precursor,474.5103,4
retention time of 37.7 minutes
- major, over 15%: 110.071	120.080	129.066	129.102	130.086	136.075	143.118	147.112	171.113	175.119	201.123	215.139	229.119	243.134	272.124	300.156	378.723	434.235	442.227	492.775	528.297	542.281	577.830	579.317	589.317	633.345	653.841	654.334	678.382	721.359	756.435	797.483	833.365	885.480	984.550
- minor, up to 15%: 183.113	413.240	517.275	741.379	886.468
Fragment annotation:
* 147.112 = y(1) +K
* 756.435 = y(7)
* 378.723 = y(7)²⁺
* 885.480 = y(8) +E
* 984.550 = y(9) +V
* 492.775 = y(9)²⁺
* 528.297 = y(10)²⁺ +A
* 577.830 = y(11)²⁺ +V
* 171.113 = b(2) +VA
* 300.156 = b(3) +E
* 413.240 = b(4) +L
* 542.281 = b(5) +E
* 741.379 = b(7) +AQ
* 129.102 = y(1)-H2O
* 130.086 = y(1)-NH3
* 434.235 = y(8)-H2O²⁺
* 633.345 = y(12)-NH3²⁺
* 143.118 = a(2)
* 129.066 = internal AG
* 201.123 = internal VE-CO
* 215.139 = internal EL-CO
* 229.119 = internal VE
* 243.134 = internal EL
* 442.227 = internal LEAQ
Leading candidate: VAELEAQVAVEPVRAGEK
Estimated probability: 99%
PTMs: none; Monoisotopic mass: 1894.0160 Da; Precursor error: -2.1 ppm; Share of listed intensity explained: 64%; Cleavages seen: 10 of 17; Measured neutral mass: 1894.012 Da

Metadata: Species listed for the study: Homo sapiens and Mus musculus. The sample: strain: C57BL/6; material: cerebellum; genotype: wild type; extract: whole tissue lysate (8 M urea); method: Orbitrap Exploris 480. For digestion, trypsin was used. The data were collected using HCD fragmentation.